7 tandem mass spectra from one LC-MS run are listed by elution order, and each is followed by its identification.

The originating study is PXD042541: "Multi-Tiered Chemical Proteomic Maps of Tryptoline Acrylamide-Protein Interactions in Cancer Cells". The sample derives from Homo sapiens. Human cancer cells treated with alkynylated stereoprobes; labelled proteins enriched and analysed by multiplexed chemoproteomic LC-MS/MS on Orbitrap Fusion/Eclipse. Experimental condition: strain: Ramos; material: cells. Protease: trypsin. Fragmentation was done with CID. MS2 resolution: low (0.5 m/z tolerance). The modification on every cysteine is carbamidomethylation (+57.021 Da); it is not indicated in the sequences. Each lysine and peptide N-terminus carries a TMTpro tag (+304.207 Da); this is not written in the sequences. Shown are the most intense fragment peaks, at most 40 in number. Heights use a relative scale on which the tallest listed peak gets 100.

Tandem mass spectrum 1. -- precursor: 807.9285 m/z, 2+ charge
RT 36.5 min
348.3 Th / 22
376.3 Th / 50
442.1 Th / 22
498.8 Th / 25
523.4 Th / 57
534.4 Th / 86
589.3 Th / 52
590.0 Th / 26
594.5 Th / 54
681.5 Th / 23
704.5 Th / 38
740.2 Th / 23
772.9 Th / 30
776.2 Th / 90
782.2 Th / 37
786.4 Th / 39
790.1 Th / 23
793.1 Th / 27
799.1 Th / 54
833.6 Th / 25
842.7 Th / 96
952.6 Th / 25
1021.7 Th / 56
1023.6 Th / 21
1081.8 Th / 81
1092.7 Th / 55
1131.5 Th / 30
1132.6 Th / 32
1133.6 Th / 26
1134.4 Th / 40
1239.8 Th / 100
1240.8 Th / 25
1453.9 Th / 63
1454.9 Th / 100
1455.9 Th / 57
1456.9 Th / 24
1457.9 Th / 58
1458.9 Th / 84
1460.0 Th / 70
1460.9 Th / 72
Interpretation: AFASTGLESGASGR
P(correct): 0.99
Molecular formula: C62[13C]7H112N18[15N]2O24
Mass error: +5.6 ppm
Intensity explained: 37%
Species: Homo sapiens
Ion assignments:
348.3 Th / 22 a(1)
376.3 Th / 50 b(1)
442.1 Th / 22 unassigned
498.8 Th / 25 unassigned
523.4 Th / 57 b(2)
534.4 Th / 86 y(6)
589.3 Th / 52 unassigned
590.0 Th / 26 unassigned
594.5 Th / 54 b(3)
681.5 Th / 23 b(4)
704.5 Th / 38 unassigned
740.2 Th / 23 unassigned
772.9 Th / 30 unassigned
776.2 Th / 90 unassigned
782.2 Th / 37 unassigned
786.4 Th / 39 unassigned
790.1 Th / 23 unassigned
793.1 Th / 27 unassigned
799.1 Th / 54 precursor-H2O^2
833.6 Th / 25 y(9)
842.7 Th / 96 unassigned
952.6 Th / 25 b(7)
1021.7 Th / 56 y(11)
1023.6 Th / 21 unassigned
1081.8 Th / 81 b(8)
1092.7 Th / 55 y(12)
1131.5 Th / 30 unassigned
1132.6 Th / 32 unassigned
1133.6 Th / 26 unassigned
1134.4 Th / 40 unassigned
1239.8 Th / 100 y(13)
1240.8 Th / 25 y(13) iso1
1453.9 Th / 63 unassigned
1454.9 Th / 100 unassigned
1455.9 Th / 57 unassigned
1456.9 Th / 24 unassigned
1457.9 Th / 58 unassigned
1458.9 Th / 84 unassigned
1460.0 Th / 70 unassigned
1460.9 Th / 72 unassigned

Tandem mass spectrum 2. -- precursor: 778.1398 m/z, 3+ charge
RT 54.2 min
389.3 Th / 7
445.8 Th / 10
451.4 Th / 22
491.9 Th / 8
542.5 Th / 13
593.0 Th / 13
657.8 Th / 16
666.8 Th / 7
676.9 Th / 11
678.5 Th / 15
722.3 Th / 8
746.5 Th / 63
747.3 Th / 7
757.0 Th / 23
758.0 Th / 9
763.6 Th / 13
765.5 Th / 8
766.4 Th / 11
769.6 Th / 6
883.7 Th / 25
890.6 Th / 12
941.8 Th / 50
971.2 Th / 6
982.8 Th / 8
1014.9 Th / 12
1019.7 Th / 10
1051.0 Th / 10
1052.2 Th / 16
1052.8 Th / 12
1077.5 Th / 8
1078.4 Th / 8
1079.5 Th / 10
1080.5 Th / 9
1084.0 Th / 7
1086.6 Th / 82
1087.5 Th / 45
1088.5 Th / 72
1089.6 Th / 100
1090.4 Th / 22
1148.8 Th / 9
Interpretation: STANVLEETTVKK
P(correct): 0.99
Molecular formula: C84[13C]21H181N19[15N]6O32
Mass error: +6.2 ppm
Intensity explained: 31%
Species: Homo sapiens
Ion assignments:
389.3 Th / 7 b(5)^2
445.8 Th / 10 b(6)^2
451.4 Th / 22 y(1)
491.9 Th / 8 y(3)^2
542.5 Th / 13 y(4)^2
593.0 Th / 13 y(5)^2
657.8 Th / 16 y(6)^2
666.8 Th / 7 unassigned
676.9 Th / 11 unassigned
678.5 Th / 15 b(4)
722.3 Th / 8 y(7)^2
746.5 Th / 63 unassigned
747.3 Th / 7 unassigned
757.0 Th / 23 unassigned
758.0 Th / 9 unassigned
763.6 Th / 13 unassigned
765.5 Th / 8 unassigned
766.4 Th / 11 unassigned
769.6 Th / 6 y(8)-H2O^2
883.7 Th / 25 y(2)
890.6 Th / 12 b(6)
941.8 Th / 50 b(12)^2
971.2 Th / 6 y(12)^2
982.8 Th / 8 y(3)
1014.9 Th / 12 unassigned
1019.7 Th / 10 b(7)
1051.0 Th / 10 unassigned
1052.2 Th / 16 unassigned
1052.8 Th / 12 unassigned
1077.5 Th / 8 unassigned
1078.4 Th / 8 unassigned
1079.5 Th / 10 unassigned
1080.5 Th / 9 unassigned
1084.0 Th / 7 y(4)
1086.6 Th / 82 unassigned
1087.5 Th / 45 unassigned
1088.5 Th / 72 unassigned
1089.6 Th / 100 unassigned
1090.4 Th / 22 unassigned
1148.8 Th / 9 b(8)

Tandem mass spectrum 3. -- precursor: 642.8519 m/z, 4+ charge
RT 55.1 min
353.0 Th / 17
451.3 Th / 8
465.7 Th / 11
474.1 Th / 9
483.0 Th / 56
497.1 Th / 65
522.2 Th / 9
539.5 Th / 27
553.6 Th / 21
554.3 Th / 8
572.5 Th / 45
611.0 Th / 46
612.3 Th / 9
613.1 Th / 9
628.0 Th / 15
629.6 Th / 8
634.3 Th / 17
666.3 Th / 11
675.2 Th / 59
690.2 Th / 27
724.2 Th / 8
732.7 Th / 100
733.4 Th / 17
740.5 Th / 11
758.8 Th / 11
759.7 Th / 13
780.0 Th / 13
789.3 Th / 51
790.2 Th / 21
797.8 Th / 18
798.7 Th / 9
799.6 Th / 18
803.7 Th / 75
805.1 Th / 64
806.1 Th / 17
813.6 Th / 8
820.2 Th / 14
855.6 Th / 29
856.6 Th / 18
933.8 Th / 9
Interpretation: SYGQDHLDTGLFPEKPR
P(correct): 0.99
Molecular formula: C103[13C]14H180N26[15N]4O34
Mass error: +6.1 ppm
Intensity explained: 48%
Species: Homo sapiens
Ion assignments:
353.0 Th / 17 y(3)^2
451.3 Th / 8 unassigned
465.7 Th / 11 unassigned
474.1 Th / 9 unassigned
483.0 Th / 56 unassigned
497.1 Th / 65 b(6)^2
522.2 Th / 9 unassigned
539.5 Th / 27 y(6)^2
553.6 Th / 21 b(7)^2
554.3 Th / 8 unassigned
572.5 Th / 45 unassigned
611.0 Th / 46 b(8)^2
612.3 Th / 9 unassigned
613.1 Th / 9 unassigned
628.0 Th / 15 unassigned
629.6 Th / 8 unassigned
634.3 Th / 17 unassigned
666.3 Th / 11 unassigned
675.2 Th / 59 y(9)^2
690.2 Th / 27 b(10)^2
724.2 Th / 8 unassigned
732.7 Th / 100 y(10)^2
733.4 Th / 17 unassigned
740.5 Th / 11 b(4)
758.8 Th / 11 unassigned
759.7 Th / 13 unassigned
780.0 Th / 13 unassigned
789.3 Th / 51 y(11)^2
790.2 Th / 21 unassigned
797.8 Th / 18 unassigned
798.7 Th / 9 unassigned
799.6 Th / 18 unassigned
803.7 Th / 75 unassigned
805.1 Th / 64 unassigned
806.1 Th / 17 unassigned
813.6 Th / 8 unassigned
820.2 Th / 14 b(12)^2
855.6 Th / 29 b(5)
856.6 Th / 18 b(5) iso1
933.8 Th / 9 unassigned

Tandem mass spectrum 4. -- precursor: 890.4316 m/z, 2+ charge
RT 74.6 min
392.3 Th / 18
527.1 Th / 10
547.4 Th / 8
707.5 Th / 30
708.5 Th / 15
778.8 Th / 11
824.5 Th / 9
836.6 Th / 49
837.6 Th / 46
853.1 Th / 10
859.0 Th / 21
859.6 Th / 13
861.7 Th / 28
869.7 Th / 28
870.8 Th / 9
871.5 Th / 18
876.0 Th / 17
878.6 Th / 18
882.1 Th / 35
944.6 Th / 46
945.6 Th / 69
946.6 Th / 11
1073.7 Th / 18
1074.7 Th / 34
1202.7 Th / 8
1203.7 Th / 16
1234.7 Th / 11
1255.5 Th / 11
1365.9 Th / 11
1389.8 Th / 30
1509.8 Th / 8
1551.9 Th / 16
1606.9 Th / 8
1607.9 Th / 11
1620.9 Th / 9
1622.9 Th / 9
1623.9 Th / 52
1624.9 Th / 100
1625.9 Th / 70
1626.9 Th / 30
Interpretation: SWEEPNWMGSPR
P(correct): 0.90
Molecular formula: C73[13C]7H115N19[15N]2O23S
Mass error: +6.5 ppm
Intensity explained: 20%
Species: Homo sapiens
Ion assignments:
392.3 Th / 18 b(1)
527.1 Th / 10 unassigned
547.4 Th / 8 y(5)
707.5 Th / 30 b(3)
708.5 Th / 15 b(3) iso1
778.8 Th / 11 unassigned
824.5 Th / 9 unassigned
836.6 Th / 49 b(4)
837.6 Th / 46 unassigned
853.1 Th / 10 unassigned
859.0 Th / 21 unassigned
859.6 Th / 13 unassigned
861.7 Th / 28 unassigned
869.7 Th / 28 unassigned
870.8 Th / 9 unassigned
871.5 Th / 18 unassigned
876.0 Th / 17 unassigned
878.6 Th / 18 unassigned
882.1 Th / 35 unassigned
944.6 Th / 46 y(8)
945.6 Th / 69 unassigned
946.6 Th / 11 unassigned
1073.7 Th / 18 y(9)
1074.7 Th / 34 unassigned
1202.7 Th / 8 y(10)
1203.7 Th / 16 unassigned
1234.7 Th / 11 unassigned
1255.5 Th / 11 unassigned
1365.9 Th / 11 unassigned
1389.8 Th / 30 unassigned
1509.8 Th / 8 unassigned
1551.9 Th / 16 unassigned
1606.9 Th / 8 unassigned
1607.9 Th / 11 unassigned
1620.9 Th / 9 unassigned
1622.9 Th / 9 unassigned
1623.9 Th / 52 unassigned
1624.9 Th / 100 unassigned
1625.9 Th / 70 unassigned
1626.9 Th / 30 unassigned

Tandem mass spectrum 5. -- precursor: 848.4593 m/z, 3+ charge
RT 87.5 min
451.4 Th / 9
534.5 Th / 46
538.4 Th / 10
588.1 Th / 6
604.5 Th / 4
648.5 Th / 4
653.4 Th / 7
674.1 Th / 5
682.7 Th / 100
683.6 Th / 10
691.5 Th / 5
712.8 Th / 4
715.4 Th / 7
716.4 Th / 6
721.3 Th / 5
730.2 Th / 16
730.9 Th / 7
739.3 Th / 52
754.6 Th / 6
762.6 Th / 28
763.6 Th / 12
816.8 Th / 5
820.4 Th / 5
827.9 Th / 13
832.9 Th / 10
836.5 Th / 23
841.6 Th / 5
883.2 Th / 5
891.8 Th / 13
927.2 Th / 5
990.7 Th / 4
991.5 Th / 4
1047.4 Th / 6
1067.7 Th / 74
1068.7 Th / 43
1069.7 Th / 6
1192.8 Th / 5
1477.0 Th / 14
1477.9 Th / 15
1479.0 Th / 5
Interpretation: VSLSAPMTTNGLPESTDSK
P(correct): 0.99
Molecular formula: C96[13C]14H185N23[15N]4O38S
Mass error: +4.5 ppm
Intensity explained: 79%
Species: Homo sapiens
Ion assignments:
451.4 Th / 9 y(1)
534.5 Th / 46 y(7)^2
538.4 Th / 10 y(2)
588.1 Th / 6 b(9)-H2O^2
604.5 Th / 4 b(3)
648.5 Th / 4 unassigned
653.4 Th / 7 y(3)
674.1 Th / 5 unassigned
682.7 Th / 100 b(11)^2
683.6 Th / 10 unassigned
691.5 Th / 5 b(4)
712.8 Th / 4 unassigned
715.4 Th / 7 unassigned
716.4 Th / 6 unassigned
721.3 Th / 5 unassigned
730.2 Th / 16 b(12)-H2O^2
730.9 Th / 7 unassigned
739.3 Th / 52 b(12)^2
754.6 Th / 6 y(4)
762.6 Th / 28 b(5)
763.6 Th / 12 b(5) iso1
816.8 Th / 5 unassigned
820.4 Th / 5 unassigned
827.9 Th / 13 unassigned
832.9 Th / 10 unassigned
836.5 Th / 23 unassigned
841.6 Th / 5 y(5)
883.2 Th / 5 unassigned
891.8 Th / 13 y(14)^2
927.2 Th / 5 y(15)^2
990.7 Th / 4 b(7)
991.5 Th / 4 unassigned
1047.4 Th / 6 b(18)^2
1067.7 Th / 74 y(7)
1068.7 Th / 43 y(7) iso1
1069.7 Th / 6 unassigned
1192.8 Th / 5 b(9)
1477.0 Th / 14 b(12)
1477.9 Th / 15 b(12) iso1
1479.0 Th / 5 unassigned

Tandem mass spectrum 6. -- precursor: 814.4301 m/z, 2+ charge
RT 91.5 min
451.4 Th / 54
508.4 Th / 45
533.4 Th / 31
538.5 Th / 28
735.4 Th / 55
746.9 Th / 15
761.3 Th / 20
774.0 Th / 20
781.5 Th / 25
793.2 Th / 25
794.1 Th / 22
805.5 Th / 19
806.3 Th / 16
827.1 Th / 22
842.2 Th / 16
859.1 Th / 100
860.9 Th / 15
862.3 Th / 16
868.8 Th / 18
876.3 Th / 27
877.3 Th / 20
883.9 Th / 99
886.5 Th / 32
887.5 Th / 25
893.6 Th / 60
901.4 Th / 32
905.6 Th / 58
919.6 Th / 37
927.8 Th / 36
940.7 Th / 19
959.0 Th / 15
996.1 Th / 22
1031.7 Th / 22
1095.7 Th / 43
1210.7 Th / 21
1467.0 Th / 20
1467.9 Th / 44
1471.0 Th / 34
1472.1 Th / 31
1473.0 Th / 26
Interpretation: LDSDAAGVFCIR
P(correct): 0.90
Molecular formula: C64[13C]7H115N17[15N]2O22S
Mass error: +5.9 ppm
Intensity explained: 16%
Species: Homo sapiens
Ion assignments:
451.4 Th / 54 unassigned
508.4 Th / 45 unassigned
533.4 Th / 31 b(2)
538.5 Th / 28 unassigned
735.4 Th / 55 b(4)
746.9 Th / 15 unassigned
761.3 Th / 20 unassigned
774.0 Th / 20 unassigned
781.5 Th / 25 unassigned
793.2 Th / 25 unassigned
794.1 Th / 22 unassigned
805.5 Th / 19 unassigned
806.3 Th / 16 unassigned
827.1 Th / 22 unassigned
842.2 Th / 16 unassigned
859.1 Th / 100 unassigned
860.9 Th / 15 unassigned
862.3 Th / 16 unassigned
868.8 Th / 18 unassigned
876.3 Th / 27 unassigned
877.3 Th / 20 unassigned
883.9 Th / 99 unassigned
886.5 Th / 32 unassigned
887.5 Th / 25 unassigned
893.6 Th / 60 y(8)
901.4 Th / 32 unassigned
905.6 Th / 58 unassigned
919.6 Th / 37 unassigned
927.8 Th / 36 unassigned
940.7 Th / 19 unassigned
959.0 Th / 15 unassigned
996.1 Th / 22 unassigned
1031.7 Th / 22 unassigned
1095.7 Th / 43 y(10)
1210.7 Th / 21 y(11)
1467.0 Th / 20 unassigned
1467.9 Th / 44 unassigned
1471.0 Th / 34 unassigned
1472.1 Th / 31 unassigned
1473.0 Th / 26 unassigned

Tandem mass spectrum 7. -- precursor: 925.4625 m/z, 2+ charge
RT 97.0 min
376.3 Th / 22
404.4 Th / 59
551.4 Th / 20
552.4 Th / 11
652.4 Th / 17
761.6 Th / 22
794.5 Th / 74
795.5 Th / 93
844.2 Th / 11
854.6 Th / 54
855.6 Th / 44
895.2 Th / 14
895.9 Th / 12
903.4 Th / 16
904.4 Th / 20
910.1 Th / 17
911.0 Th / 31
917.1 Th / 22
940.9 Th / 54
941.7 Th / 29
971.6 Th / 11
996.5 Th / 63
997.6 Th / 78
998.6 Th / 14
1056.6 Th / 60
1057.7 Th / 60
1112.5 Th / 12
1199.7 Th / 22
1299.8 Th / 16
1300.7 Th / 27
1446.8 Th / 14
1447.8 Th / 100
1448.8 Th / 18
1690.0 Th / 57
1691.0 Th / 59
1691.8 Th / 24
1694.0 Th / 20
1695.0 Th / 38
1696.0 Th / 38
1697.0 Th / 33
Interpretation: VFTSDSDASGWAFR
P(correct): 0.90
Molecular formula: C77[13C]7H121N19[15N]2O26
Mass error: +7.4 ppm
Intensity explained: 28%
Species: Homo sapiens
Ion assignments:
376.3 Th / 22 y(3)-NH3 or a(1)
404.4 Th / 59 b(1)
551.4 Th / 20 b(2)
552.4 Th / 11 unassigned
652.4 Th / 17 b(3)
761.6 Th / 22 unassigned
794.5 Th / 74 y(7)
795.5 Th / 93 unassigned
844.2 Th / 11 unassigned
854.6 Th / 54 b(5)
855.6 Th / 44 unassigned
895.2 Th / 14 unassigned
895.9 Th / 12 unassigned
903.4 Th / 16 unassigned
904.4 Th / 20 unassigned
910.1 Th / 17 unassigned
911.0 Th / 31 unassigned
917.1 Th / 22 unassigned
940.9 Th / 54 unassigned
941.7 Th / 29 unassigned
971.6 Th / 11 unassigned
996.5 Th / 63 y(9)
997.6 Th / 78 unassigned
998.6 Th / 14 unassigned
1056.6 Th / 60 b(7)
1057.7 Th / 60 unassigned
1112.5 Th / 12 unassigned
1199.7 Th / 22 unassigned
1299.8 Th / 16 y(12)
1300.7 Th / 27 unassigned
1446.8 Th / 14 y(13)
1447.8 Th / 100 unassigned
1448.8 Th / 18 unassigned
1690.0 Th / 57 unassigned
1691.0 Th / 59 unassigned
1691.8 Th / 24 unassigned
1694.0 Th / 20 unassigned
1695.0 Th / 38 unassigned
1696.0 Th / 38 unassigned
1697.0 Th / 33 unassigned